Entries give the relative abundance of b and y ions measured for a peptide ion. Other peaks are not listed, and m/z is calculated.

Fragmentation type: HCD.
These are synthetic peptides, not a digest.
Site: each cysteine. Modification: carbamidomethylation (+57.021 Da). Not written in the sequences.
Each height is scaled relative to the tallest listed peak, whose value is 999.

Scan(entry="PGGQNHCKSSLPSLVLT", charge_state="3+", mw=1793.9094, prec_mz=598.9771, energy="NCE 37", moz=[120.066, 155.081, 212.103, 233.150, 340.162, 440.198, 454.204, 483.714, 527.230, 583.772, 591.263, 632.299, 675.815, 732.357, 751.294, 781.891, 879.389, 966.421, 1053.453, 1166.537], intensity=[686, 168, 137, 937, 227, 140, 197, 148, 136, 999, 602, 335, 972, 662, 319, 53, 233, 179, 155, 530], assignment=["y1", "b2", "b3", "y2", "b4", "b8++", "b5", "b9++", "b10++", "b11++", "b6", "b12++", "b13++", "b14++", "b7", "b15++", "b8", "b9", "b10", "b11"])

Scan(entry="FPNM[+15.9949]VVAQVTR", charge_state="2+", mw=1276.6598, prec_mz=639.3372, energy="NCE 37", moz=[175.119, 245.128, 276.167, 359.171, 375.235, 503.294, 506.207, 565.803, 574.331, 673.399, 772.468, 919.503, 1033.546], intensity=[360, 158, 108, 90, 91, 140, 68, 236, 699, 999, 508, 140, 168], assignment=["y1", "b2", "y2", "b3", "y3", "y4", "b4", "y10++", "y5", "y6", "y7", "y8", "y9"])

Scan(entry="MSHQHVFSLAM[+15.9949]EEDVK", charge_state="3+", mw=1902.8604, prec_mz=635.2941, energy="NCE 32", moz=[147.113, 219.080, 246.181, 311.132, 360.666, 361.208, 383.668, 419.187, 434.200, 475.729, 477.716, 484.197, 490.251, 519.245, 534.258, 569.777, 619.293, 621.256, 643.294, 707.816, 710.842, 720.325, 766.329, 772.337, 829.851, 837.366, 843.401, 867.393, 886.917, 950.450, 954.425, 1037.482, 1067.509, 1138.546, 1184.550, 1283.619, 1285.582, 1420.678], intensity=[382, 161, 702, 462, 662, 155, 55, 93, 315, 41, 508, 238, 179, 21, 180, 184, 285, 999, 96, 44, 23, 464, 398, 14, 48, 578, 28, 109, 44, 162, 119, 281, 42, 62, 170, 16, 22, 29], assignment=["y1", "b2", "y2", "b5++", "b6++", "y3", "y6++", "y7++", "b7++", "y8++", "b8++", "b4", "y4", "y9++", "b9++", "b10++", "y5", "b5", "b11++", "b12++", "y12++", "b6", "y6", "b13++", "b14++", "y7", "y14++", "b7", "y15++", "y8", "b8", "y9", "b9", "b10", "y10", "y11", "b11", "y12"])

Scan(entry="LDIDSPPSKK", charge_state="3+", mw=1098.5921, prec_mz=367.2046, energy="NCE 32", moz=[147.113, 229.118, 230.150, 275.208, 278.676, 322.192, 342.202, 362.240, 379.706, 436.248, 457.229, 459.293, 493.761, 544.261, 556.345, 643.377, 758.404], intensity=[160, 779, 25, 188, 211, 39, 26, 200, 14, 17, 54, 838, 13, 29, 999, 519, 516], assignment=["y1", "b2", "y4++", "y2", "y5++", "y6++", "b3", "y3", "y7++", "y8++", "b4", "y4", "y9++", "b5", "y5", "y6", "y7"])